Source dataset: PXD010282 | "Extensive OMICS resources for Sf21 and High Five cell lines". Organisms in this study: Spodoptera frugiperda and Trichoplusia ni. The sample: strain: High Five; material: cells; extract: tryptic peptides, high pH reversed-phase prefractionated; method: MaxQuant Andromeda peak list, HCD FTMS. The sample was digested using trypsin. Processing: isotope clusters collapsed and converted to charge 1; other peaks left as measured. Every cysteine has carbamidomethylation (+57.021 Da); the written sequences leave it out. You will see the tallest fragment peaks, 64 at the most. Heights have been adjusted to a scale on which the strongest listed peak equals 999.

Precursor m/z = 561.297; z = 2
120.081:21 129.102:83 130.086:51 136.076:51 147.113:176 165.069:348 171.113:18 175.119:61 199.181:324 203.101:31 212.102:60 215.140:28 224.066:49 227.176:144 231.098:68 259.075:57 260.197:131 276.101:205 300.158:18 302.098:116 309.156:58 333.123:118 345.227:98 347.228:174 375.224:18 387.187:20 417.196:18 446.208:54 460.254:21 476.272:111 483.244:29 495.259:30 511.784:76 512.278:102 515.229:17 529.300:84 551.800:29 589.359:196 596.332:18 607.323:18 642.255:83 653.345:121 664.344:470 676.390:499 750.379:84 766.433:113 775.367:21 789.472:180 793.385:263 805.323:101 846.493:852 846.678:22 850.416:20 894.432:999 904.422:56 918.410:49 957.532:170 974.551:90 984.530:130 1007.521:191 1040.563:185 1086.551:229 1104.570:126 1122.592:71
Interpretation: M[+15.9949]QGLSIESLK
P(correct): 0.50
Other possibilities: M[+15.9949]QGLSLESLK [0.50]
Mass alone cannot separate the I and L versions.
Annotated peaks, taking the likeliest candidate: 147.113 y1+ +K, 260.197 y2+ +L, 347.228 y3+ +S, 476.272 y4+ +E, 589.359 y5+ +I, 676.390 y6+ +S, 789.472 y7+ +L, 846.493 y8+ +G, 974.551 y9+ +Q, 276.101 b2+ +M[+15.9949]Q, 333.123 b3+ +G, 446.208 b4+ +L, 775.367 b7+ +SIE, 129.102 y1-H2O+, 130.086 y1-NH3+, 957.532 y9-NH3+, 212.102 b2-CH4SO+, 259.075 b2-NH3+, 515.229 b5-H2O+, 529.300 p-CH4SO++, 417.196 internal SIES